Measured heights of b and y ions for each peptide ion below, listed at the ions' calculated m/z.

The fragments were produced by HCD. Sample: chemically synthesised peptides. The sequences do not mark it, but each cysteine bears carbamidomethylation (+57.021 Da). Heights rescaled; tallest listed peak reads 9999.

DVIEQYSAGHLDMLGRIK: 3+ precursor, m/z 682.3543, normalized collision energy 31
147.11/2966 "y1"
215.10/4751 "b2"
260.20/636 "y2"
328.19/1428 "b3"
457.23/387 "b4"
473.32/936 "y4"
541.81/490 "y9^2"
570.32/798 "y10^2"
586.40/337 "y5"
605.84/1186 "y11^2"
649.36/3488 "y12^2"
717.44/1688 "y6"
730.89/5956 "y13^2"
794.92/4265 "y14^2"
832.47/1429 "y7"
859.44/9999 "y15^2"
915.98/5317 "y16^2"
945.55/917 "y8"
1139.64/760 "y10"
1210.67/505 "y11"
1297.70/489 "y12"
1460.77/377 "y13"

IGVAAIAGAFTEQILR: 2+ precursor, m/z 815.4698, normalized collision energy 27
175.12/1422 "y1"
270.18/1390 "b3"
288.20/803 "y2"
341.22/934 "b4"
412.26/4760 "b5"
525.34/2390 "b6"
596.38/1046 "b7"
759.44/1741 "y6"
906.50/2563 "y7"
977.54/1905 "y8"
1034.56/9486 "y9"
1105.60/9999 "y10"
1218.68/3625 "y11"
1289.72/2118 "y12"
1360.76/1099 "y13"

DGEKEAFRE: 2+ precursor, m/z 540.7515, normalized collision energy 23
148.06/272 "y1"
173.06/112 "b2"
302.10/413 "b3"
304.16/253 "y2"
390.21/1608 "y6^2"
430.19/236 "b4"
451.23/318 "y3"
454.73/446 "y7^2"
467.22/1273 "b8^2"
483.24/9999 "y8^2"
522.27/1144 "y4"
559.24/556 "b5"
630.27/236 "b6"
651.31/2132 "y5"
777.34/194 "b7"
779.40/605 "y6"

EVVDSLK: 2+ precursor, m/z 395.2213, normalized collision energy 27
147.11/1627 "y1"
229.12/539 "b2"
260.20/911 "y2"
281.17/2391 "y5^2"
328.19/12 "b3"
330.70/170 "y6^2"
347.23/3537 "y3"
462.26/9999 "y4"
561.32/8852 "y5"
660.39/264 "y6"

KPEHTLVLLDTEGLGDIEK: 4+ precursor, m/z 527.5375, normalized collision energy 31
147.11/1833 "y1"
226.15/341 "b2"
276.16/1312 "y2"
297.16/347 "b5^2"
337.69/475 "y6^2"
353.70/948 "b6^2"
389.24/1949 "y3"
403.23/2839 "b7^2"
459.77/5117 "b8^2"
492.26/460 "b4"
504.27/854 "y4"
516.32/2895 "b9^2"
561.29/9999 "y5"
573.83/3977 "b10^2"
593.30/478 "b5"
624.35/2204 "b11^2"
674.37/1572 "y6"
688.87/308 "b12^2"
706.39/1277 "b6"
717.39/1416 "b13^2"
731.39/8285 "y7"
805.46/2475 "b7"
860.44/1192 "y8"
918.54/2893 "b8"
1031.62/1034 "b9"
1146.65/613 "b10"